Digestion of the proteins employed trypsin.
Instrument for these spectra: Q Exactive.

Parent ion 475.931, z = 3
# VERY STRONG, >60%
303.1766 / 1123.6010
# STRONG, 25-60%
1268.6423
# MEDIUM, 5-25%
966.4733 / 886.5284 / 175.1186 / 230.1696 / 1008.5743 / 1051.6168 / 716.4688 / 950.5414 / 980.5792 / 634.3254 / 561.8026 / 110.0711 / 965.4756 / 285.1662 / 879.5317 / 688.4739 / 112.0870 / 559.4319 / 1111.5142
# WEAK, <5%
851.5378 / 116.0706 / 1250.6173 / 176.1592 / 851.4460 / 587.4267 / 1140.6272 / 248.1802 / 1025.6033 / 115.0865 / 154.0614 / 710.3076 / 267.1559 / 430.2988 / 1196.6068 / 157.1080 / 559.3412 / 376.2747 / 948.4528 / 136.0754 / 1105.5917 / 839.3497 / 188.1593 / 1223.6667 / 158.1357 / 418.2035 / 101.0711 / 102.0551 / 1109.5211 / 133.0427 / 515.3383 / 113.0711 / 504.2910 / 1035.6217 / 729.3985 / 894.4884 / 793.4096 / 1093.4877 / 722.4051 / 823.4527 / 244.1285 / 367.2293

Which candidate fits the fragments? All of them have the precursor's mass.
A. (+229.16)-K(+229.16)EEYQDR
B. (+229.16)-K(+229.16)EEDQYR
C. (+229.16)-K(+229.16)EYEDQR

(+229.16)-K(+229.16)EYEDQR (C).

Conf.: 99%
Peak annotations: 303.1766 = y2, 1123.6010 = b5, 175.1186 = y1, 230.1696 = whole tag, 1008.5743 = b4, 716.4688 = b2, 980.5792 = a4, 285.1662 = y2-H2O, 879.5317 = b3, 688.4739 = a2, 112.0870 = imm R-NH3, 559.4319 = a1, 851.5378 = a3, 587.4267 = b1, 710.3076 = y5, 157.1080 = y1-H2O, 136.0754 = imm Y, 1105.5917 = b5-H2O, 839.3497 = y6, 418.2035 = y3, 101.0711 = imm Q, 102.0551 = imm E